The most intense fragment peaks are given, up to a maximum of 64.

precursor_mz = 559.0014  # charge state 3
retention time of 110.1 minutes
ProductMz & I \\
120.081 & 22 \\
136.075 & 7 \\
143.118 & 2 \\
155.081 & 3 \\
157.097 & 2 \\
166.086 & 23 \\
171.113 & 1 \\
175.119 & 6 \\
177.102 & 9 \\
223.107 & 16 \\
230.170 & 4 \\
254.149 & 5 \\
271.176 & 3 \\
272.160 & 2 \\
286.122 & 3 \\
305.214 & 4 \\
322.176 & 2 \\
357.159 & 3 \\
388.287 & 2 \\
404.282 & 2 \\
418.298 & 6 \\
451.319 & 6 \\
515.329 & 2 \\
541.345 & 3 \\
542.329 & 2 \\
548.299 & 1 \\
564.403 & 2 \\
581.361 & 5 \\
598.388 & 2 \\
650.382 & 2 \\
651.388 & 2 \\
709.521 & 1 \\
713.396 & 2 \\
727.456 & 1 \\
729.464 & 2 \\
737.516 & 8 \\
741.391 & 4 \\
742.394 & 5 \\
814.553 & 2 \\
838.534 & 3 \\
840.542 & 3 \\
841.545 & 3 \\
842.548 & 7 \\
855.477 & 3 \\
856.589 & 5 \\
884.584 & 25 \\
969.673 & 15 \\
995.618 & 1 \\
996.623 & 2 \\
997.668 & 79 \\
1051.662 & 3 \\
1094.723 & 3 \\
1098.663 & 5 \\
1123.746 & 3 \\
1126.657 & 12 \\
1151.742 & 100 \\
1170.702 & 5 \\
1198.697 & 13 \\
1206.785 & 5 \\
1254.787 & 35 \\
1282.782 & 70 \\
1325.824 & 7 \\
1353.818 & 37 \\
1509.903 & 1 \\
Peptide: [+304.2071]-K[+304.2071]FLPGMAVGF
Match confidence: secure
Modified residues: a TMTpro tag on the N-terminus and a TMTpro tag on K1 | Precursor error: -0.0 ppm | Matched intensity: 76% | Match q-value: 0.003 | Protein match: Spermidine synthase (Srm, Q64674) | Cleavage: one end was not made by the enzyme | Stretches of unproven order: none
Assignments:
| m/z | ion |
|---|---|
| 120.08 | imm. F |
| 143.12 | internal AV-CO |
| 155.08 | internal PG |
| 157.10 | internal VG |
| 166.09 | y1 |
| 171.11 | internal AV |
| 223.11 | y2 |
| 286.12 | internal PGM |
| 305.21 | whole tag |
| 322.18 | y3 |
| 357.16 | internal PGMA |
| 709.52 | a1 |
| 737.52 | b1 |
| 856.59 | a2 |
| 884.58 | b2 |
| 969.67 | a3 |
| 997.67 | b3 |
| 1094.72 | b4 |
| 1123.75 | a5 |
| 1151.74 | b5 |
| 1254.79 | a6 |
| 1282.78 | b6 |
| 1325.82 | a7 |
| 1353.82 | b7 |
| 1509.90 | b9 |

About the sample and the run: The sample was taken from Mus musculus. Sample details: material: chondrocytes; extract: total protein (unenriched); fraction: 03. Protease used: trypsin. The data come from Orbitrap Fusion Lumos.